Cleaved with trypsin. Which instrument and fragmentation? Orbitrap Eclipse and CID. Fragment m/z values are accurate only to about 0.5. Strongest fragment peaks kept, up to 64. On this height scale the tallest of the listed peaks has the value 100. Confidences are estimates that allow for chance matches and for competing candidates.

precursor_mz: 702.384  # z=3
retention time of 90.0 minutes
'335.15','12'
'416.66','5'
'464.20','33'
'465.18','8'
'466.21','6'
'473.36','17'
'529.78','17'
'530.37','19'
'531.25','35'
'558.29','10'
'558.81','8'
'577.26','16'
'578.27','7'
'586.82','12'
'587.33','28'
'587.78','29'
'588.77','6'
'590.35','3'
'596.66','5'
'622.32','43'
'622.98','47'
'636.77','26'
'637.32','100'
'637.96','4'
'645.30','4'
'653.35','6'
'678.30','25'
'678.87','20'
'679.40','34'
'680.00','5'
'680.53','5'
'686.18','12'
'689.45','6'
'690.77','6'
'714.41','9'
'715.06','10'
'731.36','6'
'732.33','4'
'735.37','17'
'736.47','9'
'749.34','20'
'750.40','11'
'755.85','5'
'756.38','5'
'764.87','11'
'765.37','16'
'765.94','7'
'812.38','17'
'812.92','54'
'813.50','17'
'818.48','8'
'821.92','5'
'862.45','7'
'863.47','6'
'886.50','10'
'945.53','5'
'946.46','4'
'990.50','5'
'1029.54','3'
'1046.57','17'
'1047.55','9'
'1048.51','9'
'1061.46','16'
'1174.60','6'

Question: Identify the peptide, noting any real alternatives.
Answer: (tmtpro)-GSASGAPLIGGALATLEC(cam)R (secure)

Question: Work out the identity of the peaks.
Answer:
y2	335.15
y3	464.20
y3 isotope	465.18
b8 2+	473.36
b9 2+	529.78
b10 2+	558.29
y4	577.26
y4 isotope	578.27
b11 2+	587.33
b12 2+	622.32
y12 2+	637.32
y5	678.30
b13 2+	678.87
y13 2+	686.18
b14 2+	714.41
y6-H2O	731.36
b6	735.37
b6 isotope	736.47
y6	749.34
y6 isotope	750.40
b15 2+	765.37
b16-H2O 2+	812.92
y7	862.45
b17 2+	886.50
b8	945.53
b8 isotope	946.46
y9	990.50
y10-H2O	1029.54

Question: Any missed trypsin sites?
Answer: Zero missed sites.

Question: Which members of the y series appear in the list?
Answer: y2, y3, y4, y5, y6, y7, y9, y12 and y13.